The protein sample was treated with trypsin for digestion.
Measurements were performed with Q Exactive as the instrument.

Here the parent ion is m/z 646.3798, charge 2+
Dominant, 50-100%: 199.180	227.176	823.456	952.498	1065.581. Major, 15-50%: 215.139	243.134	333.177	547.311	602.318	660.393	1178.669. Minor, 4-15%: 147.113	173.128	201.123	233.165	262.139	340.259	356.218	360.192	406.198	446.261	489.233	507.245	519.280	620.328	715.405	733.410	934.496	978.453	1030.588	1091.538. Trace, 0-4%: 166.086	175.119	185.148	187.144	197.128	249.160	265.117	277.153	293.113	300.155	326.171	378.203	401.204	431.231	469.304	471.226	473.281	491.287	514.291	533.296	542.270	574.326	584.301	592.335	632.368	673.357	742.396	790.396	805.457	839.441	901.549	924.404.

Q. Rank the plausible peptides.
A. LLIEYLTIADK (confidence 0.99)

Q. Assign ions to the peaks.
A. {"147.113": "y1", "187.144": "int LT-CO", "197.128": "int LT-H2O", "199.180": "a2", "215.139": "int LT", "227.176": "b2", "243.134": "int IE", "249.160": "int YL-CO", "262.139": "y2", "265.117": "int EY-CO", "277.153": "int YL", "293.113": "int EY", "300.155": "int IAD", "333.177": "y3", "340.259": "b3", "356.218": "int LIE", "360.192": "int YLT-H2O", "378.203": "int YLT", "401.204": "int TIAD", "406.198": "int IEY", "446.261": "y4", "469.304": "b4", "491.287": "int YLTI", "507.245": "int EYLT", "519.280": "int LIEY", "533.296": "y9 2+", "547.311": "y5", "632.368": "b5", "660.393": "y6", "823.456": "y7", "934.496": "y8-H2O", "952.498": "y8", "1065.581": "y9", "1178.669": "y10"}